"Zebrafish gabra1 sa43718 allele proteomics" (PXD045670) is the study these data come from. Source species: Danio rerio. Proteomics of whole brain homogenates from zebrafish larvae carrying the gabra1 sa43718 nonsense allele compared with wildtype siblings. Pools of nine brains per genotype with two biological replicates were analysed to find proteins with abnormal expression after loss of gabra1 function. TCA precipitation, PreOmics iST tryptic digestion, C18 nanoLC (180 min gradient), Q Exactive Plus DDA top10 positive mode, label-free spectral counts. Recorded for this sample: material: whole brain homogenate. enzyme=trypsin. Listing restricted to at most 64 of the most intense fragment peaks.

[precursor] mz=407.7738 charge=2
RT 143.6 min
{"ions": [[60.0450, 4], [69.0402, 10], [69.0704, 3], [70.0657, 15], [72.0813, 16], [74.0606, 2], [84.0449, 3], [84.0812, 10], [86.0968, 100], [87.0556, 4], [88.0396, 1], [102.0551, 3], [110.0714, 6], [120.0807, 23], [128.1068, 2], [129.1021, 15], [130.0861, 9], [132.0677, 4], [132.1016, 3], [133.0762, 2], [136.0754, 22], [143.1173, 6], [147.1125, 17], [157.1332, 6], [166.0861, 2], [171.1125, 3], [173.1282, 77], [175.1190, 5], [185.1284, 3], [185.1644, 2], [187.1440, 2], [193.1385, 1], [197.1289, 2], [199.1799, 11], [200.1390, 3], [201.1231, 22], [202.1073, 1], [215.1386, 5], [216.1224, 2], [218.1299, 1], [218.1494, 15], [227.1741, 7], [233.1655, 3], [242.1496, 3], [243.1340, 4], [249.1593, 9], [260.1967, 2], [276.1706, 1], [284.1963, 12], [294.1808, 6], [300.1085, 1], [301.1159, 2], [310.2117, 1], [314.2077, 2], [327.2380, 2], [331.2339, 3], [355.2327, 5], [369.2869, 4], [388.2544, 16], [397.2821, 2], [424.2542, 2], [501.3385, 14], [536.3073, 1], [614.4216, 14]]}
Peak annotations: 147.1125 y1 | 218.1494 y2 | 331.2339 y3 | 388.2544 y4 | 501.3385 y5 | 614.4216 y6 | 201.1231 b2 | 314.2077 b3 | 129.1021 y1-H2O | 130.0861 y1-NH3 | 200.1390 y2-H2O | 60.0450 a1 | 173.1282 a2 | 143.1173 internal-LG-CO | 157.1332 internal-IA-CO | 171.1125 internal-LG | 185.1284 internal-IA | 199.1799 internal-LI-CO | 227.1741 internal-LI | 242.1496 internal-GIA | 284.1963 internal-ILG | 355.2327 internal-LGIA | 397.2821 internal-LILG | 84.0812 K-NH3 immonium | 86.0968 L/I immonium
Proposed peptide: SLILGIAK (confidence 99%)
Mods: none; Molecular formula: C38H71N9O10; Matched intensity: 67%